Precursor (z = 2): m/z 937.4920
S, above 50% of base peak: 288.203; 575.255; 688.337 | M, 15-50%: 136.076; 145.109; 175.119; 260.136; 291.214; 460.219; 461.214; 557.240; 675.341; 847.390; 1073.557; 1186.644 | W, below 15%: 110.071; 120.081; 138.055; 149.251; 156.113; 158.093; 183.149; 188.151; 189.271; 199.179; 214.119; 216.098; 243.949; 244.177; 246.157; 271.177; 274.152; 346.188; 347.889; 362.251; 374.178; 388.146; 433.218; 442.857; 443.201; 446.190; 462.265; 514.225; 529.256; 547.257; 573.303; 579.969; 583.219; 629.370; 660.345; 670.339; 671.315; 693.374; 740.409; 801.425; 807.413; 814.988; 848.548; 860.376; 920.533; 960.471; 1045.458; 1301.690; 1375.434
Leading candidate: [iTRAQ4plex]-DNSNIILLGDSQGDLR - 99%
Molecular formula: C75[13C]3H132N23[15N]O29
Mass error: +1.7 ppm
Intensity explained: 65%
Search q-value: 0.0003
From protein: Cytosolic 5'-nucleotidase 3A (Nt5c3a, Q9D020)
Residues: 263-278
Residues whose order the peaks leave open: G9-D10, S11-D14
Peak labels: y1 at 175.12 | y2 at 288.20 | y6 at 675.34 | y8 at 847.39 | y9 at 960.47 | y10 at 1073.56 | y11 at 1186.64 | b1 at 260.14 | b2 at 374.18 | b3 at 461.21 | b4 at 575.26 | b5 at 688.34 | b6 at 801.43 | y1-NH3 at 158.09 | y2-NH3 at 271.18 | b3-H2O at 443.20 | b4-H2O at 557.24 | b5-NH3 at 671.32 | a2 at 346.19 | a3 at 433.22 | a4 at 547.26 | a5 at 660.35 | int. SQ at 216.10 | int. GDSQ at 388.15 | whole tag at 145.11

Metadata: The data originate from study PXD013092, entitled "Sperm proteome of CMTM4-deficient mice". This sample is of Mus musculus origin. Experimental condition: material: sperm; itraq mix: Cmtm4 knockout and wild type. Digestion: trypsin. What were the spectra measured on? Q Exactive.